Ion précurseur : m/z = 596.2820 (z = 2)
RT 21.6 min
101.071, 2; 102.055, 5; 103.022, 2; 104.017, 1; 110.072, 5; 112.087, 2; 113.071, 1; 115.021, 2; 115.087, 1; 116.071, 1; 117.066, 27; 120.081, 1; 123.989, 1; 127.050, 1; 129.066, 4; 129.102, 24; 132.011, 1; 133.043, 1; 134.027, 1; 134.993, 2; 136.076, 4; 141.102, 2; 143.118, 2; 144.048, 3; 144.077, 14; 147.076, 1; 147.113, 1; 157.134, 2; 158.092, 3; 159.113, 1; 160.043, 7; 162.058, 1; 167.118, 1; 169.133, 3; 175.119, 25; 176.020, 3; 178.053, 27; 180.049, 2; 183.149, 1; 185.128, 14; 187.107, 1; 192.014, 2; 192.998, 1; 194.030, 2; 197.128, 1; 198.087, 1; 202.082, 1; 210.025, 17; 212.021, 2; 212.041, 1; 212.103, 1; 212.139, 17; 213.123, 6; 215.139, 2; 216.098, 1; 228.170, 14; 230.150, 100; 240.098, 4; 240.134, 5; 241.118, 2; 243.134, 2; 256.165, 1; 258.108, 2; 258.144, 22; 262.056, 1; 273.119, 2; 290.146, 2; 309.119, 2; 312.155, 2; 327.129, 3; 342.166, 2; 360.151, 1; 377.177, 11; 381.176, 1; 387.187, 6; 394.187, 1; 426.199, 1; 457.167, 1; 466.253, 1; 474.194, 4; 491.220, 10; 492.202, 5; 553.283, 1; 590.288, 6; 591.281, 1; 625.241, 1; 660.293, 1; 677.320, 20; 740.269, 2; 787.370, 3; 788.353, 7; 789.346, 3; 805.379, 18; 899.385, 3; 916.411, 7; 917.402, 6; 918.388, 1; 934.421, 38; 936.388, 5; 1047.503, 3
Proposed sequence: [Carbamidomethyl]-SLEQSVNSDR (likely)
Measured neutral mass: 1190.549 Da
Annotated peaks:
ion	m/z
imm(Q)	101.07
imm(E)	102.06
imm(R-NH3)	112.09
a1	117.07
y1-NH3	158.09
SV-CO internal	159.11
y1	175.12
SV internal	187.11
QS-H2O internal	198.09
NS internal	202.08
LE-CO internal	215.14
QS internal	216.10
a2	230.15
EQ-H2O internal	240.10
b2-H2O	240.13
LE internal	243.13
EQ internal	258.11
b2	258.14
y2-NH3	273.12
y2	290.15
y3-NH3	360.15
y3	377.18
b3	387.19
y7-H2O++	394.19
y4-NH3	474.19
y4	491.22
y5	590.29
y6-NH3	660.29
y6	677.32
y7-H2O	787.37
y7-NH3	788.35
y7	805.38
y8-H2O	916.41
y8-NH3	917.40
y8	934.42
y9	1047.50

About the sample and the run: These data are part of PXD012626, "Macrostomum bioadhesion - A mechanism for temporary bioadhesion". The biological source of the sample is Macrostomum lignano. Sample conditions: strain: DV1; material: adhesive footprints. Proteolysis: trypsin. Precursors were fragmented using HCD; instrument: Q Exactive.